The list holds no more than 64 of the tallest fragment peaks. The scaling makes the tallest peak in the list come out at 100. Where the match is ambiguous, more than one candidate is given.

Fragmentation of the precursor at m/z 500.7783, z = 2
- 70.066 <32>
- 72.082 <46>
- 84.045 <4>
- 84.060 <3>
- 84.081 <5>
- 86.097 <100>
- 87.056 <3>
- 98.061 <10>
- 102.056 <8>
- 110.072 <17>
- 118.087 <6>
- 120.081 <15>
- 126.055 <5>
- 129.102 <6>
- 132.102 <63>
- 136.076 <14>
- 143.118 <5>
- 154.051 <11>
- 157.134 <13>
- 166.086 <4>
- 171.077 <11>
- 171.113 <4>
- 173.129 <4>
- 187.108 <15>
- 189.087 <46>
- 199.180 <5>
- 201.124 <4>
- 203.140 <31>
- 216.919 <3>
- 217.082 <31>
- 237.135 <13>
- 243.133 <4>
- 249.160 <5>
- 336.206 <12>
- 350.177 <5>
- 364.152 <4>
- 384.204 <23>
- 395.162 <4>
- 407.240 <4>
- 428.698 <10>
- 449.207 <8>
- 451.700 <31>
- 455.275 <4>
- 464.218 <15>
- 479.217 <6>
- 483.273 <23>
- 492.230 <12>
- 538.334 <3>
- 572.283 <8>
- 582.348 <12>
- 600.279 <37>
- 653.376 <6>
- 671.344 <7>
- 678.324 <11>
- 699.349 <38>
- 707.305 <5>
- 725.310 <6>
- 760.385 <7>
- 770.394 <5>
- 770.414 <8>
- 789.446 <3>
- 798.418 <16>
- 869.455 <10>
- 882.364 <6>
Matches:
#1 SEFVHVVAI (confidence 0.99)
Molecular formula: C47H73N11O13; Measured neutral mass: 999.542 Da
Labelled peaks: y(1) 132.102, y(2) 203.140, y(5) 538.334, b(2) 217.082, b(3) 364.152, b(5) 600.279, b(6) 699.349, b(6)++ 350.177, b(7) 798.418, b(8) 869.455, a(2) 189.087, a(5) 572.283, int(VA-CO) 143.118, int(VA) 171.113, int(VH) 237.135, int(VHV) 336.206, int(FVH) 384.204, int(HVVA) 407.240, int(FVHV) 483.273, immonium V 72.082, immonium E-H2O 84.045, immonium L/I 86.097, immonium E 102.056, immonium H 110.072, immonium F 120.081

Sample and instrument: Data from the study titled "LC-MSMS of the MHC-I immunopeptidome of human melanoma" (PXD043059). The sample derives from Homo sapiens. The sample: extract: MHC class I immunoprecipitated peptides. There was no protease digestion in this experiment. The mass spectrometer used for acquisition was orbitrap.